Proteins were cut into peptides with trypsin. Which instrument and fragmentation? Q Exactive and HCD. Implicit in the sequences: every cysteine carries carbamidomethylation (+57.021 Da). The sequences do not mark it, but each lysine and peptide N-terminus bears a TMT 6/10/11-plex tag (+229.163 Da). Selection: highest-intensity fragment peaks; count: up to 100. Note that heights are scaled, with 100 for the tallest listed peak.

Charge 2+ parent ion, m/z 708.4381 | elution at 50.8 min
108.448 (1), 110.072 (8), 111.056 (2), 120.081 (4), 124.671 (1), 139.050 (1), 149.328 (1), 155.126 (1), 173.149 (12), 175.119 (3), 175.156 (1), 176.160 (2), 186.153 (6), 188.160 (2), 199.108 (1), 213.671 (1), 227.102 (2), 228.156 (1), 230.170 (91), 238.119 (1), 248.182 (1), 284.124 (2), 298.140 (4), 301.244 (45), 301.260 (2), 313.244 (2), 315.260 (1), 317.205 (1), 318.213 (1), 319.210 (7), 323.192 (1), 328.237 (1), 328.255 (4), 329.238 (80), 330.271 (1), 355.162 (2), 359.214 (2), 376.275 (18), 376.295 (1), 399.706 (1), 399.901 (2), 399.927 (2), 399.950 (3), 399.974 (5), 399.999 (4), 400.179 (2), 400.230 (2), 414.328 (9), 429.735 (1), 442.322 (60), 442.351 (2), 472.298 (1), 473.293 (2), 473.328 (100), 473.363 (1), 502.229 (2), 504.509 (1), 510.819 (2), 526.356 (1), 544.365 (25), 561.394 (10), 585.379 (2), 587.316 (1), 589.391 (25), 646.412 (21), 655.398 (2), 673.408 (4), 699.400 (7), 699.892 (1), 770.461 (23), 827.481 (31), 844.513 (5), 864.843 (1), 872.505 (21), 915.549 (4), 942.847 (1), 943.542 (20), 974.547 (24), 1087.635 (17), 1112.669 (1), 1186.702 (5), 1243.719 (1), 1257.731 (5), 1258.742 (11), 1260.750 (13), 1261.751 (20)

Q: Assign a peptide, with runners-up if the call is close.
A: VLFGPEAPK (confident, 99%)

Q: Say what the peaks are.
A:
| m/z | ion |
|---|---|
| 376.275 | y1 |
| 473.328 | y2 |
| 544.365 | y3 |
| 673.408 | y4 |
| 770.461 | y5 |
| 827.481 | y6 |
| 974.547 | y7 |
| 1087.635 | y8 |
| 329.238 | b1 |
| 442.322 | b2 |
| 589.391 | b3 |
| 646.412 | b4 |
| 872.505 | b6 |
| 943.542 | b7 |
| 526.356 | y3-H2O |
| 655.398 | y4-H2O |
| 301.244 | a1 |
| 414.328 | a2 |
| 561.394 | a3 |
| 844.513 | a6 |
| 915.549 | a7 |
| 199.108 | internal-PE-CO |
| 227.102 | internal-PE |
| 284.124 | internal-GPE |
| 298.140 | internal-PEA |
| 355.162 | internal-GPEA |
| 120.081 | immonium F |
| 230.170 | intact tag |

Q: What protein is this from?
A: SWI/SNF-related matrix-associated actin-dependent regulator of chromatin a2 (Smarca2, Q6DUH4), residues 612 to 620 (shared; other genes: 1).

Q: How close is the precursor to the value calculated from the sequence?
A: The m/z should be 708.4368 in theory, so the error is +1.9 ppm.

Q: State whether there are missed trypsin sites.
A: No missed sites.

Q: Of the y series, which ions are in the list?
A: y1, y2, y3, y4, y5, y6, y7 and y8.